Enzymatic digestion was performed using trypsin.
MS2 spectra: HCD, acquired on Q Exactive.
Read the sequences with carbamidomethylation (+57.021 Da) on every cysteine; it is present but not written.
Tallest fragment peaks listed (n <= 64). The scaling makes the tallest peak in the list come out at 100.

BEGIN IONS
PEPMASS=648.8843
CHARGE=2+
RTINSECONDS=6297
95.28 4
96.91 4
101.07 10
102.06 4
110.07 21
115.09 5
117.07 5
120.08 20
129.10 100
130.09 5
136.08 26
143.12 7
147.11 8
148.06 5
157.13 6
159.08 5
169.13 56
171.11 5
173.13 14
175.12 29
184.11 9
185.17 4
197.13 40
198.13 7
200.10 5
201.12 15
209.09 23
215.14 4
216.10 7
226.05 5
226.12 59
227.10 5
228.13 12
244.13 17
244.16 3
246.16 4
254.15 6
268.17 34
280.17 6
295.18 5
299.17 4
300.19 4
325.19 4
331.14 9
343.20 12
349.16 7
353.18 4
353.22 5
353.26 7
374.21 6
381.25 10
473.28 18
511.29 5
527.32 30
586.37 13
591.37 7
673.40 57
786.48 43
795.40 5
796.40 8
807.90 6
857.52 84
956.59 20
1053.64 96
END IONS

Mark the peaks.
[(175.12, "y1"), (246.16, "y2"), (374.21, "y3"), (473.28, "y4"), (586.37, "y5"), (673.40, "y6"), (786.48, "y7"), (857.52, "y8"), (956.59, "y9"), (1053.64, "y10"), (527.32, "y10++"), (591.37, "y11++"), (244.13, "b2"), (511.29, "b5"), (226.12, "b2-H2O"), (227.10, "b2-NH3"), (143.12, "internal-VA-CO"), (169.13, "internal-PV-CO"), (171.11, "internal-VA"), (173.13, "internal-LS-CO"), (197.13, "internal-PV"), (200.10, "internal-QA"), (201.12, "internal-LS"), (228.13, "internal-VQ"), (268.17, "internal-PVA"), (299.17, "internal-VQA"), (300.19, "internal-SIV"), (381.25, "internal-PVAL"), (101.07, "immonium Q")]

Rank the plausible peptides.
{"DKPVALSIVQAR": "99%"}